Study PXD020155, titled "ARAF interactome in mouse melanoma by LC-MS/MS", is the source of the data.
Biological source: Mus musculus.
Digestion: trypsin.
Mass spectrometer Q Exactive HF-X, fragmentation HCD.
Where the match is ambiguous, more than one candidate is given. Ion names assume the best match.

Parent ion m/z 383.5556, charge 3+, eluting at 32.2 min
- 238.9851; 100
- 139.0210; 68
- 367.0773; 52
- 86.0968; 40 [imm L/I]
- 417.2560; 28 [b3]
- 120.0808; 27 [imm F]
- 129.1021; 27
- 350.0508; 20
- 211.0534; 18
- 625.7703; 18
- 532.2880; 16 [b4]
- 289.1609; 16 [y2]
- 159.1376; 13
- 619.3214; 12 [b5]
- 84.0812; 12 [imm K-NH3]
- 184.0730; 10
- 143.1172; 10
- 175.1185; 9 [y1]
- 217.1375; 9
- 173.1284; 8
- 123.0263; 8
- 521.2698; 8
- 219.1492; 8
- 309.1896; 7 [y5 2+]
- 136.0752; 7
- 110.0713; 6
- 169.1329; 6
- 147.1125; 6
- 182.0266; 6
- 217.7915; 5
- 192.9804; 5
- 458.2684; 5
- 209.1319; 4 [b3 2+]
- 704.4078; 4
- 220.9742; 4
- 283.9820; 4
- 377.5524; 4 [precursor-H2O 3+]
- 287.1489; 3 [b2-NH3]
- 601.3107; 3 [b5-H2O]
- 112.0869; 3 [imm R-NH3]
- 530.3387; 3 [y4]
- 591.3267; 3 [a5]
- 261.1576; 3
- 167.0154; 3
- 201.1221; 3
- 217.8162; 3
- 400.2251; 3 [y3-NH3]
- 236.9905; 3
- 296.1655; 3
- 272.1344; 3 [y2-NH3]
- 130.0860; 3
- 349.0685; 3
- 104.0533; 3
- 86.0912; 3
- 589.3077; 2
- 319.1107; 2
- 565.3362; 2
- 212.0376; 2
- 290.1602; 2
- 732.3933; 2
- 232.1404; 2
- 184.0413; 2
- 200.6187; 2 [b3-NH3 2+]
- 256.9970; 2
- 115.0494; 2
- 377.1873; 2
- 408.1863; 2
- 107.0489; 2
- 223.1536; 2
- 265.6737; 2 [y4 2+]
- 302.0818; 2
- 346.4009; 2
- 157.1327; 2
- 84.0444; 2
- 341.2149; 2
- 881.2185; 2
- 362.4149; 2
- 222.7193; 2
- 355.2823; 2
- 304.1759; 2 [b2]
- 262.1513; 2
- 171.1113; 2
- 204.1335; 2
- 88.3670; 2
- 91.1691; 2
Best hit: FRLDSLKNR
Assignment confidence: 99%
PTMs: none; Chemical formula: C50H85N17O14; Error: -1.1 ppm; Share of listed intensity explained: 28%; Cleavages seen: 6 of 8; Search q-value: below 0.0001; Source protein: TBC1 domain family member 1 (Tbc1d1, Q60949); Protein's organism: Mus musculus; Observed mass: 1147.645 Da; Residues whose order the peaks leave open: F1-R2, L6-K7